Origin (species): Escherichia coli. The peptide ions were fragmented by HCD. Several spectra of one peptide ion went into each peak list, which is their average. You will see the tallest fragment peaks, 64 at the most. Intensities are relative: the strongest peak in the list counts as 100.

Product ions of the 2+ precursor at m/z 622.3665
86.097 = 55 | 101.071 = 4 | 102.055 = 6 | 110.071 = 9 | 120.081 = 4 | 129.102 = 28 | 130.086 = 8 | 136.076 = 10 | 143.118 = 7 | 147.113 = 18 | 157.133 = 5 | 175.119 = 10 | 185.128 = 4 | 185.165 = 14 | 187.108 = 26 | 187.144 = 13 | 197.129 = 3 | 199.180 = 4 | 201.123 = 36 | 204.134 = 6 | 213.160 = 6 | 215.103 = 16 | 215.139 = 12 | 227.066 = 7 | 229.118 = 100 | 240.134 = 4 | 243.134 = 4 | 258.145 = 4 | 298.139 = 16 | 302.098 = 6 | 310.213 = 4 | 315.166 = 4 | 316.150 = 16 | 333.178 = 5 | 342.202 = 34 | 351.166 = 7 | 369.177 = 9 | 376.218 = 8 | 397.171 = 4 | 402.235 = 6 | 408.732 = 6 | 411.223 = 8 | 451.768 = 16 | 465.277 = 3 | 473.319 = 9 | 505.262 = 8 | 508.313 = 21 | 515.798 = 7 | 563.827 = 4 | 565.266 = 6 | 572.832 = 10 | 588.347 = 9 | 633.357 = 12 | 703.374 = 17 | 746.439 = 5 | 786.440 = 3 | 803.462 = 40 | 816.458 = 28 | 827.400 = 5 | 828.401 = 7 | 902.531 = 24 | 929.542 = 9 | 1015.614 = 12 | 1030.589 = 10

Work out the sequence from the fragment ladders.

The precursor at m/z 622.3665, charge 2+, has a neutral mass of 1242.718 Da.

Here is the y series, read from the C-terminus and starting from water plus a proton (19.018):
y1 147.113: +128.095 = K
y3 376.218: +229.105 = a gap (could be Q + T, in either order)
y4 505.262: +129.044 = E
y5 633.357: +128.095 = K
y6 746.439: +113.082 = L/I
y7 803.462: +57.023 = G
y8 902.531: +99.069 = V
y9 1015.614: +113.083 = L/I
From the final y ion to the full peptide (MH+): 228.11 = a gap (could be D + L/I, or E + V, or M + P, in either order)

b ladder as read from the N-terminus, with a proton (1.007) as the base:
b2 229.118: +228.111 = a gap (could be D + L/I, or E + V, or M + P, in either order)
b3 342.202: +113.084 = L/I

Reading, N- to C-terminus: [228.111]LVGLKE[229.105]K (unresolved stretches are given as masses). Mass does not tell L from I, so L stands for either.

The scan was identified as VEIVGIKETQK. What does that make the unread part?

The gap of 228.111 is VE, calculated 228.111.
The gap of 229.105 is TQ, calculated 229.106.
Calculated mass 1242.718 Da; observed 1242.718 Da.

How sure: 99%
Interpreted peaks: y1 +K 147.113 | y3 +TQ 376.218 | y4 +E 505.262 | y5 +K 633.357 | y6 +I 746.439 | y7 +G 803.462 | y7(2+) 402.235 | y8 +V 902.531 | y8(2+) 451.768 | y9 +I 1015.614 | y9(2+) 508.313 | y10(2+) +E 572.832 | b2 +VE 229.118 | b3 +I 342.202 | y1-18 129.102 | y1-17 130.086 | y2-17 258.145 | y7-17 786.440 | y10-18(2+) 563.827 | a2 201.123 | int. IV-28 185.165 | int. IV 213.160 | int. EI-28 215.139 | int. EI 243.134 | immonium L/I 86.097 | immonium Q 101.071 | immonium E 102.055